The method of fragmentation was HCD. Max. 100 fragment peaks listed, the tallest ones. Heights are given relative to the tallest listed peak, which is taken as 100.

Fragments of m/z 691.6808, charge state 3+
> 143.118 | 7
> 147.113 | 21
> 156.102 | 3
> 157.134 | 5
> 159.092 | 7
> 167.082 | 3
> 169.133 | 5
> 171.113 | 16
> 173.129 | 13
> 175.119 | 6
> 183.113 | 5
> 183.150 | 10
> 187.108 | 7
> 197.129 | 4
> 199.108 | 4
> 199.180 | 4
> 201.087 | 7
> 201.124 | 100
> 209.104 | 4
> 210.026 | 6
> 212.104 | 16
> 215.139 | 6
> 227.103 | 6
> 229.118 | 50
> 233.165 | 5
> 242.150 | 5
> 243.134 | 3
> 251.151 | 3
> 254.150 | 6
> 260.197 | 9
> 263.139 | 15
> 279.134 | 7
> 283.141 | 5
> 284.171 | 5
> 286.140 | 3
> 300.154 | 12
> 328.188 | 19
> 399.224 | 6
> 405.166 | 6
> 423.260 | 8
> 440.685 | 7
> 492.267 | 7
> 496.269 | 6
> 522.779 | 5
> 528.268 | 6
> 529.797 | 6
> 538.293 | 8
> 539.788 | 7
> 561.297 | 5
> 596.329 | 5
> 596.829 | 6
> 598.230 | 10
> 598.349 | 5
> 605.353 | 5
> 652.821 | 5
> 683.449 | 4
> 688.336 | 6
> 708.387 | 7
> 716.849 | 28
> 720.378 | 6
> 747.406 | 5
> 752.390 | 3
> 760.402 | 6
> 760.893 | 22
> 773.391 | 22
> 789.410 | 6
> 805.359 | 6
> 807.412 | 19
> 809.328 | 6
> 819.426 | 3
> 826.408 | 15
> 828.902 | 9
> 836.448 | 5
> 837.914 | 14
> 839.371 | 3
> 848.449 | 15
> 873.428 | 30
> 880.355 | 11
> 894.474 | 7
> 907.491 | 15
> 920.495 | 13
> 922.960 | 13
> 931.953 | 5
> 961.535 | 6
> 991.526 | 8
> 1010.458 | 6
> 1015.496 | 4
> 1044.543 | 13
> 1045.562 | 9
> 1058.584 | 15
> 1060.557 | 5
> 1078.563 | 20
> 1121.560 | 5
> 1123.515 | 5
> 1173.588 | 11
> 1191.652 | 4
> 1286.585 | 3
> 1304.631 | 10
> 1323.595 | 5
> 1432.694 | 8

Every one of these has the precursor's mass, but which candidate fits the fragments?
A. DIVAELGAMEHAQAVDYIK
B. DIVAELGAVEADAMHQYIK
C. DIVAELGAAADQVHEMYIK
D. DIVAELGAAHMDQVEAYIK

DIVAELGAMEHAQAVDYIK, option A. Matches (b and y ions) = 23 for A, 17 for B, 16 for C and 16 for D.

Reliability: firm
Fragment annotation:
- 143.12: internal VA-CO
- 147.11: y1+
- 171.11: internal VA
- 201.09: internal AE
- 201.12: a2+
- 209.10: internal HA
- 215.14: internal EL-CO
- 229.12: b2+
- 242.15: internal LGA
- 243.13: internal EL
- 260.20: y2+
- 286.14: internal AVD
- 300.15: internal VAE
- 328.19: b3+
- 399.22: b4+
- 423.26: y3+
- 522.78: y9++
- 528.27: b5+
- 538.29: y4+
- 652.82: y11++
- 688.34: y12++
- 708.39: y6+
- 716.85: y13++
- 773.39: y14++
- 819.43: y7-NH3+
- 828.90: y15-H2O++
- 836.45: y7+
- 837.91: y15++
- 873.43: y16++
- 907.49: y8+
- 922.96: y17++
- 1044.54: y9+
- 1173.59: y10+
- 1304.63: y11+
- 1432.69: y13+